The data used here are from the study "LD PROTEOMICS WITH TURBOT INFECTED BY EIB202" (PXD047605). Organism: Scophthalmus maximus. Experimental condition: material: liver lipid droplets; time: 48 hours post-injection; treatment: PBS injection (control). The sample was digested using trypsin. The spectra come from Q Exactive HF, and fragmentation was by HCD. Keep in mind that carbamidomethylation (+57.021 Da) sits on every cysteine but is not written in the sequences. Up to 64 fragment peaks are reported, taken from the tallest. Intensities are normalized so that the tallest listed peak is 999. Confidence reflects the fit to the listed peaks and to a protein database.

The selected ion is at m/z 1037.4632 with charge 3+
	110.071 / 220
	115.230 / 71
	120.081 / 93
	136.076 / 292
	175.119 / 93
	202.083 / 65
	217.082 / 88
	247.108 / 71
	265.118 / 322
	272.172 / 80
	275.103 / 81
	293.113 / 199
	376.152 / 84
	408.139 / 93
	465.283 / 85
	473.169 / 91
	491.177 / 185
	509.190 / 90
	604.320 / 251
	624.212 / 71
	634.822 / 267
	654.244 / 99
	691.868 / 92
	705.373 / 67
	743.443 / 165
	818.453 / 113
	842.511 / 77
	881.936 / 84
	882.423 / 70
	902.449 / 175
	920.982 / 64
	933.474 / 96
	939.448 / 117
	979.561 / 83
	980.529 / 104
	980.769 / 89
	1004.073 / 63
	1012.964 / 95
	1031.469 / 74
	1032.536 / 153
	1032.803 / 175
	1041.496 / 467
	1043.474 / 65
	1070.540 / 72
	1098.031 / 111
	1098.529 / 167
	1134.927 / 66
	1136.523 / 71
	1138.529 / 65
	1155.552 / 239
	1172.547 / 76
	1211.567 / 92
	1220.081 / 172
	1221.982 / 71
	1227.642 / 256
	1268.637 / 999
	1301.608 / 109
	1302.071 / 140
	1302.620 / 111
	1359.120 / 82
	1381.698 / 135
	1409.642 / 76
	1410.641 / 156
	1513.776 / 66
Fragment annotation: 110.071: imm(H), 120.081: imm(F), 136.076: imm(Y), 175.119: y1, 217.082: internal TD, 265.118: a2, 275.103: b2-H2O, 293.113: b2, 376.152: b3-H2O, 408.139: internal DYE, 491.177: b4-H2O, 509.190: b4, 604.320: y5, 634.822: y11^2, 654.244: b5-H2O, 705.373: y6, 818.453: y7, 881.936: y15^2, 933.474: y8, 939.448: y16^2, 1012.964: y17^2, 1031.469: p-H2O^3, 1041.496: y18^2, 1070.540: y9, 1098.031: y19^2, 1098.529: y19^2 isotope, 1155.552: y20^2, 1211.567: y21-NH3^2, 1220.081: y21^2, 1268.637: y11, 1301.608: y22^2, 1359.120: y23^2, 1381.698: y12, 1409.642: y24^2
Candidate peptides:
* EYTDYEDLGFDSYMIPTHDLTPGQFR | 0.99
Mods: none
Elemental formula: C140H196N32O47S
Monoisotopic mass: 3109.3651 Da
Precursor error: +0.8 ppm
Species: Scophthalmus maximus
Measured neutral mass: 3109.368 Da
Cleavage: one end was not made by the enzyme
Order not fixed by the main ion series: E1-Y2, S12-M14, P16-T17, P22-F25